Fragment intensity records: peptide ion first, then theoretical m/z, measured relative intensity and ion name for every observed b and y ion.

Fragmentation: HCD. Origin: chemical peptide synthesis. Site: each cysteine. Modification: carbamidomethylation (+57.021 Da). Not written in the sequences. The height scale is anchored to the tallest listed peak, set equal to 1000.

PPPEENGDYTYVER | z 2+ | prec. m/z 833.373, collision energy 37
175.119, int 280 y(1)
195.113, int 130 b(2)
304.162, int 80 y(2)
403.230, int 60 y(3)
421.208, int 40 b(4)
566.293, int 100 y(4)
667.341, int 140 y(5)
736.320, int 330 y(12)²⁺
784.847, int 1000 y(13)²⁺
830.404, int 560 y(6)
836.342, int 40 b(8)
945.431, int 100 y(7)
1002.453, int 290 y(8)
1100.453, int 20 b(10)
1116.496, int 350 y(9)
1245.538, int 350 y(10)
1374.581, int 180 y(11)
1471.634, int 370 y(12)
1568.686, int 20 y(13)

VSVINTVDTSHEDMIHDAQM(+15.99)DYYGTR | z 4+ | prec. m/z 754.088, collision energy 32
175.119, int 215 y(1)
187.108, int 1000 b(2)
276.167, int 46 y(2)
286.176, int 261 b(3)
333.188, int 169 y(3)
399.260, int 46 b(4)
496.251, int 185 y(4)
659.315, int 523 y(5)
666.609, int 77 y(16)³⁺
686.783, int 400 y(11)²⁺
695.619, int 31 y(17)³⁺
698.325, int 31 b(19)³⁺
729.302, int 77 y(18)³⁺
743.325, int 46 y(12)²⁺
747.337, int 46 b(20)³⁺
767.644, int 77 y(19)³⁺
774.342, int 200 y(6)
800.667, int 200 y(20)³⁺
808.845, int 77 y(13)²⁺
834.350, int 354 y(21)³⁺
840.034, int 46 b(22)³⁺
866.359, int 277 y(14)²⁺
872.364, int 369 y(22)³⁺
910.059, int 231 y(23)³⁺
921.377, int 215 y(7)
930.880, int 154 y(15)²⁺
999.409, int 277 y(16)²⁺
1042.925, int 169 y(17)²⁺
1049.436, int 138 y(8)
1093.449, int 231 y(18)²⁺
1120.473, int 338 y(9)
1150.963, int 492 y(19)²⁺
1200.497, int 215 y(20)²⁺
1235.500, int 292 y(10)
1251.021, int 123 y(21)²⁺
1308.042, int 123 y(22)²⁺
1364.584, int 46 y(23)²⁺
1372.559, int 169 y(11)
1485.643, int 46 y(12)
1731.710, int 31 y(14)

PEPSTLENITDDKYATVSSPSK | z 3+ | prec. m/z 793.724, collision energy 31
147.113, int 118 y(1)
227.103, int 1000 b(2)
234.145, int 118 y(2)
324.155, int 21 b(3)
331.198, int 548 y(3)
411.187, int 32 b(4)
418.230, int 215 y(4)
505.262, int 312 y(5)
512.235, int 21 b(5)
534.290, int 65 y(10)²⁺
591.804, int 65 y(11)²⁺
604.330, int 108 y(6)
699.841, int 129 y(13)²⁺
705.378, int 258 y(7)
754.362, int 32 b(7)
756.383, int 86 y(14)²⁺
776.415, int 333 y(8)
813.404, int 161 y(15)²⁺
868.405, int 43 b(8)
877.926, int 204 y(16)²⁺
934.468, int 140 y(17)²⁺
939.478, int 365 y(9)
981.489, int 43 b(9)
984.992, int 194 y(18)²⁺
1028.508, int 226 y(19)²⁺
1067.573, int 86 y(10)
1077.034, int 903 y(20)²⁺
1141.555, int 32 y(21)²⁺
1182.600, int 161 y(11)
1297.627, int 129 y(12)
1398.675, int 323 y(13)
1511.759, int 43 y(14)
1625.802, int 108 y(15)
1754.844, int 32 y(16)

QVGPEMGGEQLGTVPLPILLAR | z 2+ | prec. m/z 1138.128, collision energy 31
175.119, int 90 y(1)
228.134, int 40 b(2)
246.156, int 100 y(2)
285.156, int 20 b(3)
359.240, int 90 y(3)
472.324, int 120 y(4)
511.251, int 30 b(5)
585.408, int 20 y(5)
642.292, int 30 b(6)
682.461, int 350 y(6)
699.313, int 20 b(7)
756.334, int 20 b(8)
795.545, int 30 y(7)
885.377, int 40 b(9)
892.598, int 1000 y(8)
991.666, int 200 y(9)
996.053, int 50 y(19)²⁺
1013.436, int 20 b(10)
1024.564, int 40 y(20)²⁺
1092.714, int 120 y(10)
1126.520, int 20 b(11)
1149.735, int 590 y(11)
1262.819, int 230 y(12)
1390.878, int 150 y(13)
1519.921, int 50 y(14)
1576.942, int 90 y(15)
1633.964, int 220 y(16)
1765.004, int 60 y(17)

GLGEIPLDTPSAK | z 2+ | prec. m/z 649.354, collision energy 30
171.113, int 90 b(2)
228.134, int 70 b(3)
357.177, int 280 b(4)
402.235, int 130 y(4)
414.727, int 140 y(8)²⁺
470.261, int 80 b(5)
471.269, int 30 y(9)²⁺
503.282, int 70 y(5)
618.309, int 40 y(6)
731.393, int 30 y(7)
828.446, int 1000 y(8)
941.530, int 120 y(9)
1070.573, int 20 y(10)
1127.594, int 80 y(11)

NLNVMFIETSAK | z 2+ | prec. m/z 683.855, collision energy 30
147.113, int 100 y(1)
218.150, int 40 y(2)
228.134, int 760 b(2)
305.182, int 100 y(3)
342.177, int 340 b(3)
406.230, int 210 y(4)
441.246, int 170 b(4)
535.272, int 210 y(5)
648.356, int 260 y(6)
795.425, int 550 y(7)
926.465, int 1000 y(8)
1025.534, int 430 y(9)
1139.577, int 680 y(10)